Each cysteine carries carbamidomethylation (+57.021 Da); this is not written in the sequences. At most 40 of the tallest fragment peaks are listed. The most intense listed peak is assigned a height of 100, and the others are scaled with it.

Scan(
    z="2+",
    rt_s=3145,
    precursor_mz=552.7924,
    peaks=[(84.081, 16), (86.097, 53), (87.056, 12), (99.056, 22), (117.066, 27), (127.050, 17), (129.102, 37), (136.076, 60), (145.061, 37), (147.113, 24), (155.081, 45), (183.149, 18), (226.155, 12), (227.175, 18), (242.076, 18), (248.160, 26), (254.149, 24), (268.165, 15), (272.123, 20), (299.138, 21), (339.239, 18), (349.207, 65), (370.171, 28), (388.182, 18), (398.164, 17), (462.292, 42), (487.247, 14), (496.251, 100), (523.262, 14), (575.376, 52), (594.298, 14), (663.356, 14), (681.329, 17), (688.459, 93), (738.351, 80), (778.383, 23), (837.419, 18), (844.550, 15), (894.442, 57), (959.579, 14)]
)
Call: LPGVGSASFGGR
Conf.: near certain, 99%
Modifications: none; Calculated monoisotopic mass: 1103.5724 Da; Share of listed intensity explained: 34%; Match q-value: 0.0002; Protein: prolyl oligopeptidase (pep, D8DUI0); Protein's organism: Segatella baroniae; Residues whose order the peaks leave open: S8-R12
Ions assigned: 523.262 (y5), 594.298 (y6), 681.329 (y7), 738.351 (y8), 837.419 (y9), 894.442 (y10), 496.251 (y11^2), 268.165 (b3), 487.247 (y11-H2O^2), 183.149 (a2), 254.149 (PGV internal), 86.097 (L/I immonium)
Looks chimeric with: GSNGVILITTK/2 at m/z 551.83, with 145.061 (b2), 147.113 (y1), 248.160 (y2), 349.207 (y3), 462.292 (y4), 575.376 (y5), 688.459 (y6), 844.550 (y8)

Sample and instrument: The sample derives from Segatella baroniae B14. Sample details: strain: B14; material: cells; medium: M2-B. The protease used was trypsin. MS instrument: Q Exactive HF | fragmentation: HCD.